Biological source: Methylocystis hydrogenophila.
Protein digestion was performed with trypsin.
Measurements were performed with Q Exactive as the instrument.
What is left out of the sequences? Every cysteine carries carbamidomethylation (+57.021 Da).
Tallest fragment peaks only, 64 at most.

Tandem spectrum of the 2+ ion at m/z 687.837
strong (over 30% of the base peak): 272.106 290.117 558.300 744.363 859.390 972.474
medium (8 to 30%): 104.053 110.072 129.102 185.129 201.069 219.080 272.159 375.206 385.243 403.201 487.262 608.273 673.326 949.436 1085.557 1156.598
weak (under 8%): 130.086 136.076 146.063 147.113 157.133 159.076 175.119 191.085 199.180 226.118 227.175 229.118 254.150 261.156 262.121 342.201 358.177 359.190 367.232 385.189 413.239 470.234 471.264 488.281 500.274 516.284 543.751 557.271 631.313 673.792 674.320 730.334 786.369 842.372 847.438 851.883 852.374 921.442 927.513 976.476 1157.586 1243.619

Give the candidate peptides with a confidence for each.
{"MSALLDADAPSGAR": "very high"}

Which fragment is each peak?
{"y_9": 859.390, "y_10": 972.474, "b_3-H2O": 272.106, "y_6": 558.300, "b_3": 290.117, "y_8": 744.363, "y_7": 673.326, "y_5": 487.262, "a_4": 375.206, "b_4": 403.201, "internal SAL": 272.159, "y_11": 1085.557, "b_2-H2O": 201.069, "imm(M)": 104.053, "b_2": 219.080, "internal SALL": 385.243, "y_12": 1156.598, "internal AL": 185.129, "a_2": 191.085, "y_1": 175.119, "internal AL-CO": 157.133, "b_4-H2O": 385.189, "y_13": 1243.619, "internal LL-CO": 199.180, "y_5-NH3": 470.234, "internal LL": 227.175, "internal SAL-H2O": 254.150, "internal LLD": 342.201, "b_5": 516.284, "internal LD": 229.118, "internal ALLD": 413.239, "internal SA": 159.076, "a_3": 262.121, "b_6": 631.313}
Probably mixed in: TREGNDLYHEMIEGGVNK (3+, m/z 687.99): y_1 147.113, y_2 261.156, b_7 786.369, y_8 847.438, b_8 949.436, y_9 976.476